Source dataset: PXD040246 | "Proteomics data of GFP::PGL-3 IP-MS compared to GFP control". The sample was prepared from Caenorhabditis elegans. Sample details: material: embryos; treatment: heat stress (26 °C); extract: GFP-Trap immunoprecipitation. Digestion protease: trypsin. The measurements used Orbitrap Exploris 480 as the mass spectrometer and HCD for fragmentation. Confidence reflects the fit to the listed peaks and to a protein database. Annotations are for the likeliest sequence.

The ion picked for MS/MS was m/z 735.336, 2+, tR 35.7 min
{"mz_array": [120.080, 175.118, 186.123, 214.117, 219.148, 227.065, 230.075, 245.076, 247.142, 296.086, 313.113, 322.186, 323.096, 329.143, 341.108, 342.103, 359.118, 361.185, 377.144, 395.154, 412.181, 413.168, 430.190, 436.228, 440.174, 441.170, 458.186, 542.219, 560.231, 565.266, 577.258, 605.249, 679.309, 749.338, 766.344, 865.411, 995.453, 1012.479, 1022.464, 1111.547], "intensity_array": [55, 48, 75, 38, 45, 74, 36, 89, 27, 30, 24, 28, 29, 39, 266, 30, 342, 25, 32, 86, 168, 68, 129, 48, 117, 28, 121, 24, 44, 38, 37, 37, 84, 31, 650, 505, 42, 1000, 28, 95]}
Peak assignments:
imm F	120.08
y1+	175.12
int(NV-CO)	186.12
int(NV)	214.12
int(VF-CO)	219.15
b2-H2O+	227.07
int(DN)	230.08
b2+	245.08
int(VF)	247.14
y2+	322.19
int(DNV)	329.14
b3-H2O+	341.11
b3+	359.12
int(NVF)	361.19
a4+	430.19
y3+	436.23
b4-H2O+	440.17
b4+	458.19
y4+	565.27
a5+	577.26
b5+	605.25
y5+	679.31
y6+	766.34
y7+	865.41
y8-NH3+	995.45
y8+	1012.48
y9+	1111.55
Likeliest peptide: EDNVFVSNENFR
Confidence: 99%
Modifications: none
Elemental formula: C63H92N18O23
Calculated mass: 1468.6583 Da
Matched intensity: 87%
Source protein: Protein zwilch homolog (zwl-1, Q95XP9)
Measured neutral mass: 1468.657 Da
Order not shown by the fragments: E1-D2